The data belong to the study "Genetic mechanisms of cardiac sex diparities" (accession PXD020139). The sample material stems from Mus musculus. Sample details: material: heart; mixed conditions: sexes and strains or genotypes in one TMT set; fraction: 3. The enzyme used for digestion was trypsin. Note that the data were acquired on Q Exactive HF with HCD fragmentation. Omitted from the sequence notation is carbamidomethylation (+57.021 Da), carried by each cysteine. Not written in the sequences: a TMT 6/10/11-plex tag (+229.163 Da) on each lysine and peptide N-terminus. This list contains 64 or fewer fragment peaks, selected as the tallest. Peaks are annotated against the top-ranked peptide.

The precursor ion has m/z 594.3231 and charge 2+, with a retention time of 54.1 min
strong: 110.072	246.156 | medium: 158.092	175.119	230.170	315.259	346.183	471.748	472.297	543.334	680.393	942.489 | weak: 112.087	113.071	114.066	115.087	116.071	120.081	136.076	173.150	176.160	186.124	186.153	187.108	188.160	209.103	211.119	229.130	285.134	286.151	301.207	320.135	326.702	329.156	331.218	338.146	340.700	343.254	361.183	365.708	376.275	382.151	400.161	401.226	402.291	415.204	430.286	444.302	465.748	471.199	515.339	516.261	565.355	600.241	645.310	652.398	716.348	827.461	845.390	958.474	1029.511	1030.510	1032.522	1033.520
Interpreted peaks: y1 (175.12), y2 (246.16), y3 (361.18), y5 (645.31), y6 (716.35), y7 (845.39), b1 (343.25), b2 (472.30), b3 (543.33), b4 (680.39), b4 2+ (340.70), b5 (827.46), b6 (942.49), b6 2+ (471.75), y1-NH3 (158.09), y2-NH3 (229.13), a1 (315.26), a2 (444.30), a3 (515.34), a4 (652.40), int AH (209.10), int HF (285.13), int EAH-H2O (320.14), int EAH (338.15), int HFD (400.16), int AHFD (471.20), imm. H (110.07), imm. R-NH3 (112.09), imm. F (120.08), whole tag (230.17)
Peptide call: IEAHFDAR
Certainty: 99%
PTMs: only the fixed ones | Molecular formula: C50[13C]4H83N14[15N]O15 | Error: +1.6 ppm | Explained intensity: 76% | Bonds covered: 7 of 7 | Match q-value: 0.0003 | From protein: Titin (Ttn, A2ASS6) | Residues: 225-232 | Taxon: Mus musculus | Neutral mass: 1186.632 Da | Order not shown by the fragments: none